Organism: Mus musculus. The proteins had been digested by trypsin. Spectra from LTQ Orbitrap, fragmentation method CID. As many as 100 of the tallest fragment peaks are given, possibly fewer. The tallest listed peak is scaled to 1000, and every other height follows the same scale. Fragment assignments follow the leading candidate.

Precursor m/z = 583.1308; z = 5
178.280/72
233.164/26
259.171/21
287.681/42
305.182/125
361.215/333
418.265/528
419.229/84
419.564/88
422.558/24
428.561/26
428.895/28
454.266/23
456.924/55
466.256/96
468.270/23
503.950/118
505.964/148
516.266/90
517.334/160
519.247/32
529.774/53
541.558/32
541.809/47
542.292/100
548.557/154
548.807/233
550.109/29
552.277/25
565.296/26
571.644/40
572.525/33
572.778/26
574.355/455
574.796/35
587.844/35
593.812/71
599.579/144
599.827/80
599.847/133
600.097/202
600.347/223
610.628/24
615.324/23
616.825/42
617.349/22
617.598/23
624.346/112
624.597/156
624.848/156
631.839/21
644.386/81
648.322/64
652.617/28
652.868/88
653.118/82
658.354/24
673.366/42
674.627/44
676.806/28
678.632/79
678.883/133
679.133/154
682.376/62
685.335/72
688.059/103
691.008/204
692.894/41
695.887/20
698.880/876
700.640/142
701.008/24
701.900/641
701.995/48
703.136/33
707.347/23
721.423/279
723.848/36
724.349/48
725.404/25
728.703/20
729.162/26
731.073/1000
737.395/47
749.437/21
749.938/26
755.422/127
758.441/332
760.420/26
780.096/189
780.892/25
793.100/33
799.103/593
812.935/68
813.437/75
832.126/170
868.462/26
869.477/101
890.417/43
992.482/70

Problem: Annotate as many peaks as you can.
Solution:
259.171,y5++
287.681,y6++
305.182,y3
361.215,y7++
418.265,y4
428.561,b12+++
428.895,b12+++ 13C
454.266,internal DIKP
466.256,b13+++
468.270,y13+++
503.950,b14+++
505.964,y14+++
516.266,b5
517.334,y5
542.292,b15+++
574.355,y6
587.844,y11++
593.812,b11++
644.386,y12++
688.059,b19+++
692.894,y13-H2O++
698.880,b13++
701.900,y13++
721.423,y7
731.073,b20+++
749.437,y14-H2O++
749.938,y14-H2O++ 13C
755.422,b14++
758.441,y14++
780.096,b21+++
799.103,b22+++
812.935,b15++
813.437,b15++ 13C
832.126,b23+++
869.477,b16++

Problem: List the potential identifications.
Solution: ISSLDSRRPSSPLIDIKPVEFGVLSAK
Match confidence: confident